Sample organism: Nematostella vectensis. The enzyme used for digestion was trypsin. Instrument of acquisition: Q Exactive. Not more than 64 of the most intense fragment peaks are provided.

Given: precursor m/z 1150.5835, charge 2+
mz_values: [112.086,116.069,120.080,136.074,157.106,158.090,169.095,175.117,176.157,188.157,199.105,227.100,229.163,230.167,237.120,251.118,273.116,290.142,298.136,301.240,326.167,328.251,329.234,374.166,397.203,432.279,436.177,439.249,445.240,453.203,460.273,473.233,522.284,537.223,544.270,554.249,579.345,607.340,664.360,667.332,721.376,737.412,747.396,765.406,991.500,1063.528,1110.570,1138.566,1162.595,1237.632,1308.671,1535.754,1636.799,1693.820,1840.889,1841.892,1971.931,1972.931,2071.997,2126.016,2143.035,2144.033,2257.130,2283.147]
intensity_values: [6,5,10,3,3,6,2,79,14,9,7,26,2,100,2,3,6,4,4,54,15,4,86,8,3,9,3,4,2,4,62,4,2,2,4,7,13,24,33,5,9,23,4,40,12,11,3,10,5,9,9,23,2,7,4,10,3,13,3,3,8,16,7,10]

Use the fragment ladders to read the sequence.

A precursor at m/z 1150.5835 with charge 2+ means a neutral mass of 2299.152 Da.

Here is the y series, read from the C-terminus and starting from water plus a proton (19.018):
y1 175.117: +156.099 = R
y2 290.142: +115.025 = D
y3 453.203: +163.061 = Y
y4 554.249: +101.046 = T
y5 667.332: +113.083 = L/I
y(n) 1063.528: +396.196 = a gap of unknown composition
y(n) 1162.595: +99.067 = V
y(n) 1535.754: +373.159 = a gap of unknown composition
y(n) 1636.799: +101.045 = T
y(n) 1693.820: +57.021 = G
y(n) 1840.889: +147.069 = F
y(n) 1971.931: +131.042 = M
From: last y ion; to: whole peptide (MH+); difference: 328.23 = V with the terminal +229.16

Take a proton (1.007) as the start and read the b series from the N-terminus:
b1 329.234: +328.227 = V with the terminal +229.16
b2 460.273: +131.039 = M
b3 607.340: +147.067 = F
b4 664.360: +57.020 = G
b5 765.406: +101.046 = T
b7 991.500: +226.094 = maybe E + P; order not shown
b8 1138.566: +147.066 = F
b9 1237.632: +99.066 = V
b10 1308.671: +71.039 = A

Given the precursor mass, the b ion at 1308.671 and the y ion at 667.332 break bonds that are 325.16 apart: a gap of unknown composition

That gives (tmt)-VMFGT<gap 226.094>FVA<gap 325.16>LTYDR; these steps do not settle the rest. L stands for leucine or isoleucine, which have the same mass.

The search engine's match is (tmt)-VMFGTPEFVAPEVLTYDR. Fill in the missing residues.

226.094: PE, 226.095 by calculation
325.16: PEV, 325.164 by calculation
Peptide mass: 2299.176 Da (calculated).

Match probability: 0.99
Fragment assignments:
- R-NH3 immonium, 112.086
- F immonium, 120.080
- Y immonium, 136.074
- y1-H2O, 157.106
- y1-NH3, 158.090
- int(AP), 169.095
- y1, 175.117
- int(TP), 199.105
- int(PE), 227.100
- whole tag, 230.167
- y2-NH3, 273.116
- y2, 290.142
- int(APE), 298.136
- a1, 301.240
- int(PEV), 326.167
- b1, 329.234
- int(PEF), 374.166
- int(VAPE), 397.203
- a2, 432.279
- y3-NH3, 436.177
- int(PEVL), 439.249
- y3, 453.203
- b2, 460.273
- int(PEFV), 473.233
- y4-NH3, 537.223
- int(PEFVA), 544.270
- y4, 554.249
- a3, 579.345
- b3, 607.340
- b4, 664.360
- y5, 667.332
- a5, 737.412
- b5-H2O, 747.396
- b5, 765.406
- b7, 991.500
- y9, 1063.528
- a8, 1110.570
- b8, 1138.566
- y10, 1162.595
- b9, 1237.632
- b10, 1308.671
- y13, 1535.754
- y14, 1636.799
- y15, 1693.820
- y16, 1840.889
- y17, 1971.931